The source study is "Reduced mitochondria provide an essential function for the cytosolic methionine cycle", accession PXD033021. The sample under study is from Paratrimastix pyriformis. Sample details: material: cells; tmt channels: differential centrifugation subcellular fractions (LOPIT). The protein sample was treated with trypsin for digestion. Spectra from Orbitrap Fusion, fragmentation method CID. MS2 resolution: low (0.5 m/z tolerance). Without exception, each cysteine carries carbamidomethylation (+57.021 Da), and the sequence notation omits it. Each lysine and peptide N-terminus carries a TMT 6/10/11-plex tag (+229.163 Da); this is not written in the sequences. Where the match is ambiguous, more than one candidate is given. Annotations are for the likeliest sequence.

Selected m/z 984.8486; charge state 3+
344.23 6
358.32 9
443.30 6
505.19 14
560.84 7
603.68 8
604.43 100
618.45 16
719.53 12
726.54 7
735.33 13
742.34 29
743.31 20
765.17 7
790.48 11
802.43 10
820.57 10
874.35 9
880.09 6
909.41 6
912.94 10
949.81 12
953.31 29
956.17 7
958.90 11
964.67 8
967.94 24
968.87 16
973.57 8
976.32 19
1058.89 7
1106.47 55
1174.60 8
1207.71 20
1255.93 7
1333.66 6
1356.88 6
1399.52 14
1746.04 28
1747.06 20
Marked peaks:
742.34,y7
1746.04,y15
1255.93,y19(2+)
344.23,b1
443.30,b2
735.33,b4
1207.71,b6
604.43,b6(2+)
726.54,b8(2+)
790.48,b9(2+)
1106.47,b14(2+)
1333.66,b19(2+)
1747.06,y15 M+1
Best hit: NVYEKDPFQCLDQDGVGQLIR
Match confidence: good, 90%
Other contenders: none in contention
Mods: only the fixed ones | Molecular formula: C124[13C]8H208N32[15N]2O40S | Precursor error: +0.8 ppm | Explained intensity: 50% | Protein: pyruvate, phosphate dikinase (PAPYR_9710, A0ABQ8UCJ7) | Residues: 939-959 | Organism: Paratrimastix pyriformis | Order taken from the database: Y3-E4, K5-D6, P7-F8, C10-D14, G15-L19, I20-R21